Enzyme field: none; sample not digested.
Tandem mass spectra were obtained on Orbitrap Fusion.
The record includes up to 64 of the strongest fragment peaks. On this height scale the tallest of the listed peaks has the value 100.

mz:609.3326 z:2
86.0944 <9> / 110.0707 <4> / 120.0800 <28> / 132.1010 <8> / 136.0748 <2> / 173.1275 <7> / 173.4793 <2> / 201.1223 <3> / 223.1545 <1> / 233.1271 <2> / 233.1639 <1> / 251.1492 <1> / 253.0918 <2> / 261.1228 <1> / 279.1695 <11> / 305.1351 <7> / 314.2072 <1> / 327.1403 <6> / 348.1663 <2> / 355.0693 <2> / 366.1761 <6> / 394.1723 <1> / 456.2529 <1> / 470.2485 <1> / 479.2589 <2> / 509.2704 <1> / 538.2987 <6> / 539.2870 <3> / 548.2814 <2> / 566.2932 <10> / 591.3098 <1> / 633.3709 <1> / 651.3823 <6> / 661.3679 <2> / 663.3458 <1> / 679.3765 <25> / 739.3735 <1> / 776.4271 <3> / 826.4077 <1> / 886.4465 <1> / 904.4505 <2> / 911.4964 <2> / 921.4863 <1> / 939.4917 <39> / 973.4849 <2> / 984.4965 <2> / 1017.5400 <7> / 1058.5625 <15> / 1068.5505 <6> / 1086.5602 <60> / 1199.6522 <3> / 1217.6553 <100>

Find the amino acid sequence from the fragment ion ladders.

Precursor at m/z 609.3326 and 2+, hence neutral mass 1216.651 Da.

From the C-terminus, the y series, with water plus one proton (19.018) as its origin:
y1 132.1010: +113.0832 = L/I
y2 279.1695: +147.0685 = F
y4 539.2870: +260.1175 = perhaps L/I + M(+15.99), or P + Y (order unknown)
y? 904.4505: +365.1635 = a stretch that the mass alone does not identify
y? 1017.5400: +113.0895 = L/I
Gap from the last y ion to MH+: 200.12 = perhaps L/I + S, or T + V (order unknown)

Here is the b series, read from the N-terminus and starting from a proton (1.007):
b2 201.1223: +200.1150 = perhaps L/I + S, or T + V (order unknown)
b3 314.2072: +113.0849 = L/I
b5 566.2932: +252.0860 = perhaps D + H (order unknown)
b6 679.3765: +113.0833 = L/I
b7 776.4271: +97.0506 = P
b8 939.4917: +163.0646 = Y
b9 1086.5602: +147.0685 = F
Final b -> MH+ less water: 113.09 = L/I

What the steps support is {200.1150}L{252.0860}LPYFL; they leave the rest open. Any L could be I.

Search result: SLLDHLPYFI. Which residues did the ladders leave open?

200.1150: SL, 200.116 by calculation
252.0860: DH, 252.086 by calculation
The peptide's calculated mass is 1216.649 Da.

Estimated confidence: 99%
Identified fragments: immonium L/I (86.0944), immonium H (110.0707), immonium F (120.0800), y1 (132.1010), immonium Y (136.0748), a2 (173.1275), b2 (201.1223), internal HL-CO (223.1545), internal PY-CO (233.1271), internal HL (251.1492), internal DH (253.0918), internal PY (261.1228), y2 (279.1695), b3 (314.2072), internal LDH (366.1761), b8 2+ (470.2485), internal LLDH (479.2589), y8 2+ (509.2704), a5 (538.2987), y4 (539.2870), b5-H2O (548.2814), b5 (566.2932), a6 (651.3823), b6-H2O (661.3679), b6 (679.3765), b7 (776.4271), y7-H2O (886.4465), y7 (904.4505), a8 (911.4964), b8-H2O (921.4863), b8 (939.4917), y8 (1017.5400), a9 (1058.5625), b9-H2O (1068.5505), b9 (1086.5602), precursor (1217.6553)